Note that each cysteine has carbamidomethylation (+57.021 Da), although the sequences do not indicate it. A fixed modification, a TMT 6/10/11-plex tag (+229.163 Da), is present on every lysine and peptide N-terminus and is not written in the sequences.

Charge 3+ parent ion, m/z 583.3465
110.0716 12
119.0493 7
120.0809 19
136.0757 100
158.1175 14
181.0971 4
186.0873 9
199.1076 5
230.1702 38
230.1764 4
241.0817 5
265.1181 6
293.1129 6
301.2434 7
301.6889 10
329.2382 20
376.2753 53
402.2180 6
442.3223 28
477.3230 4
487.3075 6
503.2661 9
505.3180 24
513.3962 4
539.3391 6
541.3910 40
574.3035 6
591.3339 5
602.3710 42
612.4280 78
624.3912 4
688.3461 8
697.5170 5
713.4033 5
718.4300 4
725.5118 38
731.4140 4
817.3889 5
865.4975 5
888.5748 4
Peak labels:
- 376.2753: y1
- 505.3180: y2
- 602.3710: y3
- 301.6889: y3(2+)
- 731.4140: y4
- 329.2382: b1
- 442.3223: b2
- 541.3910: b3
- 612.4280: b4
- 725.5118: b5
- 888.5748: b6
- 487.3075: y2-H2O
- 713.4033: y4-H2O
- 301.2434: a1
- 513.3962: a3
- 697.5170: a5
- 265.1181: int YE-CO
- 293.1129: int YE
- 136.0757: immonium Y
- 230.1702: tag ion
First choice: VLVALYEEPEK
Reliability: very high, 99%
Next best: -
Intensity explained: 78%
Cleavages seen: 10 of 10
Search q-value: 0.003
Protein: c-Myc-binding protein (MYCBP, Q99417)
Organism: Homo sapiens
Measured neutral mass: 1747.018 Da

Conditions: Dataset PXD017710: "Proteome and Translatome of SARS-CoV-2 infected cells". Derived from Homo sapiens. Recorded for this sample: run type: fraction series; material: cells; fraction: 4. The protease here was trypsin. Spectra were acquired by HCD fragmentation; the instrument was Q Exactive HF.